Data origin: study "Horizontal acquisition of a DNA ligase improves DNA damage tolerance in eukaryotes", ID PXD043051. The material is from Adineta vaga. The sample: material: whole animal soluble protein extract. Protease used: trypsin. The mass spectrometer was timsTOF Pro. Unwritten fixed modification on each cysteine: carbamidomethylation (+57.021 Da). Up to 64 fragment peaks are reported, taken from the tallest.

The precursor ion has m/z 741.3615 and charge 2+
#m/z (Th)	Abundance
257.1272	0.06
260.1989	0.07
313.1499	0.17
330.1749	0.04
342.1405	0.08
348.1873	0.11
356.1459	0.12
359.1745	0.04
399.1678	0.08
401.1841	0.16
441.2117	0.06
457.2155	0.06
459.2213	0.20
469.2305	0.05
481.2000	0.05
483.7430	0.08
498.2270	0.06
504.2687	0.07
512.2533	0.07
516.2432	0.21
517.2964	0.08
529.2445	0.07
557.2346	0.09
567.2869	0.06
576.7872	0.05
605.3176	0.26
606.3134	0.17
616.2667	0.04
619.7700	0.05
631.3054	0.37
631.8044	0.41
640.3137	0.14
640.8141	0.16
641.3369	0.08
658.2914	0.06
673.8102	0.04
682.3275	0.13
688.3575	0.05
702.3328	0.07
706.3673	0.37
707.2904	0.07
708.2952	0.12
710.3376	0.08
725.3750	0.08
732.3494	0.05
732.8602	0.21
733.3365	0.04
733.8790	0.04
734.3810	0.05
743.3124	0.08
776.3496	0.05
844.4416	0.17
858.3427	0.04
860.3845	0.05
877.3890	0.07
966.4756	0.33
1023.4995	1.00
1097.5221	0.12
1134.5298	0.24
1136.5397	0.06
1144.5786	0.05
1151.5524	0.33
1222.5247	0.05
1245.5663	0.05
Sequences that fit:
1. TTQQGPYTTEDIK	very strong
Molecular formula: C63H100N16O25 | Monoisotopic mass: 1480.7046 Da | Error: +2.6 ppm | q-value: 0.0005 | Order not fixed by the main ion series: P6-Y7, E10-D11, I12-K13
Ions assigned:
| m/z | ion |
|---|---|
| 257.1272 | int QQ |
| 260.1989 | y2 |
| 313.1499 | b3-H2O |
| 441.2117 | b4-H2O |
| 459.2213 | b4 |
| 483.7430 | y8^2 |
| 498.2270 | b5-H2O |
| 504.2687 | y4 |
| 512.2533 | y9^2 |
| 516.2432 | b5 |
| 567.2869 | y10-H2O^2 |
| 605.3176 | y5 |
| 631.3054 | y11-H2O^2 |
| 631.8044 | y11-NH3^2 |
| 640.3137 | y11^2 |
| 640.8141 | y11^2 13C |
| 682.3275 | y12-NH3^2 |
| 688.3575 | y6-H2O |
| 706.3673 | y6 |
| 707.2904 | int PYTTED |
| 732.3494 | precursor-H2O^2 |
| 732.8602 | precursor-NH3^2 |
| 776.3496 | b7 |
| 860.3845 | b8-NH3 |
| 966.4756 | y8 |
| 1023.4995 | y9 |
| 1134.5298 | y10-NH3 |
| 1151.5524 | y10 |
| 1222.5247 | b11 |